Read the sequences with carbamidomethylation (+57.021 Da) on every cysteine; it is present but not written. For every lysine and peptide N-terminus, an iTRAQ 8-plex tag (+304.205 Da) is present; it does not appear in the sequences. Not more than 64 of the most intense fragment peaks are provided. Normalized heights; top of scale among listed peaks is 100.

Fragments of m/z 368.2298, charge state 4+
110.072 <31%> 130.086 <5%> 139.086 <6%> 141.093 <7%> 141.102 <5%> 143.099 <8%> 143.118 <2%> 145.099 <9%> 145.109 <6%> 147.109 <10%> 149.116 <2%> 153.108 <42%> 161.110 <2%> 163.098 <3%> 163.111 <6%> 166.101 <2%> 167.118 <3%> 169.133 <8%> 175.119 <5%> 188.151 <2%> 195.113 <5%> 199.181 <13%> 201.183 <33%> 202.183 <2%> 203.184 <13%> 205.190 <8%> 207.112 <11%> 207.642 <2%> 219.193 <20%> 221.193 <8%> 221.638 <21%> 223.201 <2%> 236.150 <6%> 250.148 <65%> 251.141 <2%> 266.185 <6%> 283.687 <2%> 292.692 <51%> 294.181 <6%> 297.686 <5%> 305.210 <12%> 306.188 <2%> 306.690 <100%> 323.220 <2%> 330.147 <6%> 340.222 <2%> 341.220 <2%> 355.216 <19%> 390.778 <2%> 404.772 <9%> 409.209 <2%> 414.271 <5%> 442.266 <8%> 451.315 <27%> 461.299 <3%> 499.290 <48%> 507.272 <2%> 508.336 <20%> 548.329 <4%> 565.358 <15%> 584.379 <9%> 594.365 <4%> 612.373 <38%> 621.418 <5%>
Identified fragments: y1 at 451.315, y2 at 565.358, b1 at 442.266, b1++ at 221.638, b2 at 499.290, b2++ at 250.148, b3 at 612.373, b3++ at 306.690, b4++ at 355.216, y2-NH3 at 548.329, b3-H2O at 594.365, b3-H2O++ at 297.686, a1 at 414.271, a3 at 584.379, internal PP-CO at 167.118, internal PP at 195.113, internal PPV at 294.181, Imm-H at 110.072, whole tag at 305.210
Hits:
#1 HGIPPVNK (confidence 95%)
Elemental formula: C53[13C]14H112N18[15N]2O16
Calculated mass: 1468.8976 Da
Precursor error: -5.1 ppm
Intensity explained: 54%
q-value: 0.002
Order not shown by the fragments: P5-V6

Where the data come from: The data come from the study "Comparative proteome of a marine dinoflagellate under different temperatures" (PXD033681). The sample comes from Prorocentrum donghaiense. The study asks how temperature changes the proteome of the marine dinoflagellate Prorocentrum donghaiense. Cultures were acclimated semi-continuously at 19, 22, 25 and 28 °C, and two biological replicates per temperature were combined in one iTRAQ 8-plex set that was fractionated before LC-MS/MS. Sample conditions: material: cells; medium: K medium in filtered seawater (30 psu); itraq mix: 19, 22, 25 and 28 °C, two biological replicates each. Digestion enzyme: trypsin. Spectra from Q Exactive, fragmentation method HCD.